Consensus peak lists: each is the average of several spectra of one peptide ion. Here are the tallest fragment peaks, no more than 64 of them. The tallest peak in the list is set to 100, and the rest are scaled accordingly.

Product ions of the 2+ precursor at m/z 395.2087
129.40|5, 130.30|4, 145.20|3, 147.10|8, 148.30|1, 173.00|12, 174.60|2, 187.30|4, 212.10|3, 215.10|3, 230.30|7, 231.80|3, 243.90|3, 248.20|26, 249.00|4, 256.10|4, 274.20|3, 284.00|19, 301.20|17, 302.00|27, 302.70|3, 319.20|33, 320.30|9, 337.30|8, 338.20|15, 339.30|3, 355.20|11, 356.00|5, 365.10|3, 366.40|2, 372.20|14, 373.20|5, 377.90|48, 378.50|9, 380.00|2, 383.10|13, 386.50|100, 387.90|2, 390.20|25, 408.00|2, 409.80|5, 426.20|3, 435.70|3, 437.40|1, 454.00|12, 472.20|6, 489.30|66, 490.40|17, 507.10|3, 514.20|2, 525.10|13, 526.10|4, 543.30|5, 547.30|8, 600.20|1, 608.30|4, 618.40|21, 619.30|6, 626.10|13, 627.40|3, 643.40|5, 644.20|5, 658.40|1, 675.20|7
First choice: NGEVAATK
Certainty: 99%
Molecular formula: C32H56N10O13 | Monoisotopic mass: 788.4028 Da | Intensity explained: 56% | Bond coverage: 7 of 7
Fragment assignments: {"prec-H2O²⁺": 386.50, "y5": 489.30, "y3": 319.20, "y2": 248.20, "y4": 390.20, "y6": 618.40, "b3-NH3": 284.00, "y5 M+1": 490.40, "b3 or y3-H2O": 301.20, "y7²⁺": 338.20, "y4-H2O or a4": 372.20, "b4-NH3": 383.10, "y1": 147.10, "y6 M+1": 619.30, "b7": 643.40}

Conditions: Sample source (organism): Escherichia coli. Fragmentation by CID. Expect fragment mass errors of up to 0.5 m/z.